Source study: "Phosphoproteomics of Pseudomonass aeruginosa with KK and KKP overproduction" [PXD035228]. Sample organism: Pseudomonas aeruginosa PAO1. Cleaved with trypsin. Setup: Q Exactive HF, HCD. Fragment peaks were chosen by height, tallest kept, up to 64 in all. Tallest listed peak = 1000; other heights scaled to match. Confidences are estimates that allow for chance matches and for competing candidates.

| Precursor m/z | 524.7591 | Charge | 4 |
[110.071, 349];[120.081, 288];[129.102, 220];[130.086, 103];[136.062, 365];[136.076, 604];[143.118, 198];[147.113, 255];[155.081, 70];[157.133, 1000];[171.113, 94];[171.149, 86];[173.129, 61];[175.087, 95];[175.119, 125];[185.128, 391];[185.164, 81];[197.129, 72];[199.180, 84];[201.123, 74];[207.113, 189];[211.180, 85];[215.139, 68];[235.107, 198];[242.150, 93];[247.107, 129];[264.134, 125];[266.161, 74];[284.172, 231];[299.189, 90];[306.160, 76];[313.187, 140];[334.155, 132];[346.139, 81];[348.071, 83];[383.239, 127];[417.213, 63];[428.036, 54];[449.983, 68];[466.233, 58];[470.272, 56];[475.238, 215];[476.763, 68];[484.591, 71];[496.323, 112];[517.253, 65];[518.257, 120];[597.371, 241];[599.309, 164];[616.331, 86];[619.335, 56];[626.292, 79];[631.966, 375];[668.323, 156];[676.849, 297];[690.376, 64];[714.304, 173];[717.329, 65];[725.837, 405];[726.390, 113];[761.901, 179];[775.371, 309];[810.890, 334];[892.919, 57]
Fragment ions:
- imm. H, 110.071
- y1-H2O+, 129.102
- y1-NH3+, 130.086
- imm. Y, 136.076
- int. AV-CO, 143.118
- y1+, 147.113
- a2+, 157.133
- int. AV, 171.113
- int. VT-CO, 173.129
- b2+, 185.128
- int. TL-H2O, 197.129
- int. VT, 201.123
- int. YA-CO, 207.113
- int. TL, 215.139
- int. YA, 235.107
- int. LQ, 242.150
- y2-H2O+, 266.161
- y2+, 284.172
- y5++, 299.189
- b3+, 313.187
- y3+, 383.239
- y4+, 496.323
- y13+++, 517.253
- y5+, 597.371
- y11-H3PO4++, 619.335
- y11++, 668.323
- y12-H3PO4++, 676.849
- y12-NH3++, 717.329
- y12++, 725.837
- y14-H3PO4++, 761.901
- y13++, 775.371
- y14++, 810.890
Candidate peptides: {"ALQYAVDNDRSS[Phospho]VTLVHK": "about even, 50%", "ALQYAVDNDRS[Phospho]SVTLVHK": "about even, 50%"}
Source protein: Isocitrate dehydrogenase [NADP] (icd, Q02NB5)
Position in protein: 215-232